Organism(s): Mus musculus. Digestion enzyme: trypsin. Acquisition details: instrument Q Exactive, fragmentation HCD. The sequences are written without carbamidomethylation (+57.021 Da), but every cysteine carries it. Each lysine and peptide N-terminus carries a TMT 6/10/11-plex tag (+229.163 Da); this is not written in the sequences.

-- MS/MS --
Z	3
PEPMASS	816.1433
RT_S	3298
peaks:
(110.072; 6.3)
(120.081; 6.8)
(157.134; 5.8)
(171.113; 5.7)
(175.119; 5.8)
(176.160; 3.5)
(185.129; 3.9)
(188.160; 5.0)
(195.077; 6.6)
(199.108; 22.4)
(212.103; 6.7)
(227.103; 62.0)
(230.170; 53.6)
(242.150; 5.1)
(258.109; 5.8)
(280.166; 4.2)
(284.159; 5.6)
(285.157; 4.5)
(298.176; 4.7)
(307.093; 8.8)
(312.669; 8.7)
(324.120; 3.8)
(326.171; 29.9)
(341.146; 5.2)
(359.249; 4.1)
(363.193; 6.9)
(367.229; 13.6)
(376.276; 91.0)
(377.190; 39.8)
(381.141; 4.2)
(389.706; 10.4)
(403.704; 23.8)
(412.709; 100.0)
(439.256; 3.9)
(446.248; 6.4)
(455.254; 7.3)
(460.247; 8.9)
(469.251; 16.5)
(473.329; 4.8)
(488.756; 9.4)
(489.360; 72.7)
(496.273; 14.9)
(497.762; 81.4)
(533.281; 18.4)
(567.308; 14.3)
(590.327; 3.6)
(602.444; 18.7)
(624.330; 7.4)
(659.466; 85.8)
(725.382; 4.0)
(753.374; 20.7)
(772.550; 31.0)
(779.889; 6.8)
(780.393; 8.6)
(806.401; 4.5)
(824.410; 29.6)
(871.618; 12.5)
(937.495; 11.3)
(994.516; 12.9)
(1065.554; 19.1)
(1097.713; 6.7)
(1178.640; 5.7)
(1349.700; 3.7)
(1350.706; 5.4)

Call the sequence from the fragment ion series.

Given a precursor m/z of 816.1433 and a charge of 3+, the neutral mass equals 2445.408 Da.

y ions in order from the C-terminus, measured from water plus a proton (19.018):
y1 376.276: +357.258 = K(+229.16)
y2 489.360: +113.084 = L/I
y3 602.444: +113.084 = L/I
y4 659.466: +57.022 = G
y5 772.550: +113.084 = L/I
y6 871.618: +99.068 = V
y8 1097.713: +226.095 = perhaps E + P (order unknown)
Gap between the last y ion and the whole peptide (MH+): 1348.70 = an open gap

Start at 1.007 (a proton) and follow the b series from the N-terminus:
b1 367.229: +366.222 = H with the terminal +229.16
b2 496.273: +129.044 = E
b3 567.308: +71.035 = A
b4 624.330: +57.022 = G
b5 753.374: +129.044 = E
b6 824.410: +71.036 = A
b7 937.495: +113.085 = L/I
b8 994.516: +57.021 = G
b9 1065.554: +71.038 = A
b10 1178.640: +113.086 = L/I
b12 1349.700: +171.060 = perhaps G + N (order unknown)

What the steps support is HEAGEALGAL<gap 171.060><gap 226.095>VLGLLK; they leave the rest open. Mass does not tell L from I, so L stands for either.

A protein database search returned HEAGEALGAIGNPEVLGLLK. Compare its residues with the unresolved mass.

The gap of 171.060 is GN, calculated 171.064.
The gap of 226.095 is PE, calculated 226.095.
Its calculated mass is 2445.400 Da, and the precursor gives 2445.408.

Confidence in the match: 99%
Explained peaks: 412.709: b6++; 376.276: y1; 659.466: y4; 497.762: b8++; 489.360: y2; 227.103: int(PE); 230.170: tag ion; 377.190: b5++; 772.550: y5; 326.171: int(PEV); 824.410: b6; 403.704: b6-H2O++; 199.108: int(PE-CO); 753.374: b5; 1065.554: b9; 602.444: y3; 533.281: b9++; 469.251: b7++; 496.273: b2; 567.308: b3; 367.229: b1; 994.516: b8; 871.618: y6; 937.495: b7; 488.756: b8-H2O++; 460.247: b7-H2O++; 312.669: b4++; 780.393: b14-NH3++ isotope; 624.330: b4; 779.889: b14-NH3++; 212.103: int(NP); 1097.713: y8; 110.072: Imm-H; 258.109: int(EAG); 157.134: int(AL-CO); 171.113: int(LG); 1178.640: b10; 284.159: b3++; 1350.706: b12 isotope; 341.146: int(NPE); 242.150: int(ALG); 806.401: b6-H2O; 285.157: int(IGN); 359.249: y1-NH3; 725.382: a5; 439.256: int(PEVL); 185.129: int(AL); 1349.700: b12